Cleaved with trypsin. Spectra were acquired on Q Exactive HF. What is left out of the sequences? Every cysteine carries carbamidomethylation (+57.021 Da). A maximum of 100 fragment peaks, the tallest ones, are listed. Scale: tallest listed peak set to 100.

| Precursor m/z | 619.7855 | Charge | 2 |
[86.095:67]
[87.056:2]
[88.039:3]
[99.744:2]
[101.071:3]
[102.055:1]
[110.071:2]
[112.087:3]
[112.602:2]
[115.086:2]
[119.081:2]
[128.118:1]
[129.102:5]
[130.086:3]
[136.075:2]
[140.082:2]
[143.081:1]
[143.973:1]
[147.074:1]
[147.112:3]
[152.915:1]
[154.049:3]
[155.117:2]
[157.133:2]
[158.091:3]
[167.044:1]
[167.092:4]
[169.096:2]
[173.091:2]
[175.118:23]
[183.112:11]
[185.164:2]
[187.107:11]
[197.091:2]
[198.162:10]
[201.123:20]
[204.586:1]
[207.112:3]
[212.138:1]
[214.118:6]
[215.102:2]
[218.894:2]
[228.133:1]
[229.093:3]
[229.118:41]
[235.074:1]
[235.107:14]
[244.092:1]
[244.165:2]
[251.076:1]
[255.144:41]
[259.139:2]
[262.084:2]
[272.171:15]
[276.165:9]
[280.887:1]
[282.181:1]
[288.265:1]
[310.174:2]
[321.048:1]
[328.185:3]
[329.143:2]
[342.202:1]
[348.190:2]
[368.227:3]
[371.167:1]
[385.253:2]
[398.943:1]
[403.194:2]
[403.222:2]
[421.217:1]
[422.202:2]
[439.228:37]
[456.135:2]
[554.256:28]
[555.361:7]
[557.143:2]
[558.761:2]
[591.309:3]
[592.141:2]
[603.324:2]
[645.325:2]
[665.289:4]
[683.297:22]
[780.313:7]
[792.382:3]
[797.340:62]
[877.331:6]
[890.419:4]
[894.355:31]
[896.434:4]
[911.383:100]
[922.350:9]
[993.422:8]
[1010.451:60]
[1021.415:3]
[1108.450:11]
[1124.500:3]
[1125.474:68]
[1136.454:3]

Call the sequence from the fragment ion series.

Neutral mass 1237.556 Da (precursor m/z 619.7855, 2+).

y-ion ladder, read starting at the C-terminus, from H2O plus a proton (19.018):
y1 175.118: +156.100 = R
y2 276.165: +101.047 = T
y3 439.228: +163.063 = Y
y4 554.256: +115.028 = D
y5 683.297: +129.041 = E
y6 797.340: +114.043 = N
y7 911.383: +114.043 = N
y8 1010.451: +99.068 = V
y9 1125.474: +115.023 = D
MH+ exceeds the last y ion by 113.09, corresponding to L/I

b ions read from the N-terminal end; the starting point is a proton (1.007):
b2 229.118: +228.111 = a gap that may be D + L/I, or E + V, or M + P (this step gives no order)
b3 328.185: +99.067 = V

Peptide match IDVNNEDYTR; calc. mass 1237.557 Da. These steps cannot tell L from I.

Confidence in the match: high, 99%
Identified fragments:
mz,ion
911.38,y7
1125.47,y9
86.10,imm. L/I
797.34,y6
1010.45,y8
229.12,b2
439.23,y3
894.36,y7-NH3
554.26,y4
175.12,y1
683.30,y5
201.12,a2
187.11,DV-CO internal
1108.45,y9-NH3
276.17,y2
993.42,y8-NH3
780.31,y6-NH3
214.12,VN internal
665.29,y5-H2O
328.19,b3
88.04,imm. D
112.09,imm. R-NH3
158.09,y1-NH3
229.09,NN internal
87.06,imm. N
136.08,imm. Y
215.10,DV internal
259.14,y2-NH3
422.20,y3-NH3
329.14,DVN internal
310.17,b3-H2O
421.22,y3-H2O
244.09,NE internal
102.06,imm. E